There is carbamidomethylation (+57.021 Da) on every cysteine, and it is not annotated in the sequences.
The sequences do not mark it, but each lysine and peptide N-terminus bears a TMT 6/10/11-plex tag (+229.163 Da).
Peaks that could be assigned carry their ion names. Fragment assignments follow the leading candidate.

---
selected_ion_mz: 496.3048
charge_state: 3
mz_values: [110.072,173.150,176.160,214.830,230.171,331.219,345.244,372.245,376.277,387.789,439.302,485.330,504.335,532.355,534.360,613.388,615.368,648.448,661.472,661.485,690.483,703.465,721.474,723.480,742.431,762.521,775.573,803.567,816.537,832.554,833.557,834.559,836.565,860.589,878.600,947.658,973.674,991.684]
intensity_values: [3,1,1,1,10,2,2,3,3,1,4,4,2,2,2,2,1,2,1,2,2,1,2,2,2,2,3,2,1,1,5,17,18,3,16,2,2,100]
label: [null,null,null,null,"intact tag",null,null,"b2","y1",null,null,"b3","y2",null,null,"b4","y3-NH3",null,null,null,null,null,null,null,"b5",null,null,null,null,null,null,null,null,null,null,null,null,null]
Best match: AAIQELQQK
Est. probability: 90%
Close rivals: nothing close
Modifications: only the fixed ones | Cleavages seen: 6 of 8 | Source protein: Centrosomal protein of 131 kDa (CEP131, Q9UPN4) | Protein positions: 338-346 | Organism: Homo sapiens | Neutral mass: 1485.893 Da

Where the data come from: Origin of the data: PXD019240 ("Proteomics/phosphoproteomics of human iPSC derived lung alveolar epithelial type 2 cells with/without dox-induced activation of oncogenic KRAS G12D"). The material is from Homo sapiens. Sample details: strain: iPSC line with NKX2-1 GFP and SFTPC tdTomato reporters; material: iPSC-derived alveolar epithelial type 2 cells; genotype: doxycycline-inducible KRAS G12D in AAVS1; extract: whole proteome; tmt mix: doxycycline vs vehicle. The proteins underwent trypsin digestion. The instrument in this experiment was Q Exactive HF-X. Note that fragments of known charge are reported as if singly charged.